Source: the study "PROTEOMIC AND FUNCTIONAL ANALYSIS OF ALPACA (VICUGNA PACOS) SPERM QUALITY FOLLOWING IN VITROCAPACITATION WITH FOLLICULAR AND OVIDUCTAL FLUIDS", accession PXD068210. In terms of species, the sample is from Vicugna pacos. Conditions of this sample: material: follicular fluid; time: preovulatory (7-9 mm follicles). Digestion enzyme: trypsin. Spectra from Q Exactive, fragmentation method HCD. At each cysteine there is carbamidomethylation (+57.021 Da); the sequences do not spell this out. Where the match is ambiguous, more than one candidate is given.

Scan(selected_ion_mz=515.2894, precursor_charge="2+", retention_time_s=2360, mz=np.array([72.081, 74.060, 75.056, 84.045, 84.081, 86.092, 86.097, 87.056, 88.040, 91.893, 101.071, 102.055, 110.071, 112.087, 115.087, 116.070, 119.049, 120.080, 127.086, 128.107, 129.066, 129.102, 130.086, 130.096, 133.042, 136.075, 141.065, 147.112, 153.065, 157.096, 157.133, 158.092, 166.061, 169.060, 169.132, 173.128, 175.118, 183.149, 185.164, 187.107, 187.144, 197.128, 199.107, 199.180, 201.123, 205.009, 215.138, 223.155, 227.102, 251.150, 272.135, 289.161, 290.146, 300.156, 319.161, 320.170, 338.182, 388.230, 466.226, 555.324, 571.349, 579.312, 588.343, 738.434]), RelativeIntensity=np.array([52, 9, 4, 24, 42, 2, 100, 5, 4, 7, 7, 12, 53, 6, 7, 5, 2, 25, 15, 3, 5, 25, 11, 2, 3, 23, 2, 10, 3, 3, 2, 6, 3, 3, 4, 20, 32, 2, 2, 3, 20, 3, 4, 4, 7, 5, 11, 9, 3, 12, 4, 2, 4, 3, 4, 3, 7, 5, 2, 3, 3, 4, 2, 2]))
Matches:
1) SLHILFGN[+0.9840]K | moderate, 65%
2) other | very weak, 35%
Neutral mass: 1028.564 Da
Peak identities:
84.081: imm(K-NH3)
86.097: imm(L/I)
110.071: imm(H)
120.080: imm(F)
129.102: y1-H2O
130.086: y1-NH3
147.112: y1
173.128: a2
201.123: b2
319.161: y3
320.170: b3-H2O
338.182: b3
466.226: y4
579.312: y5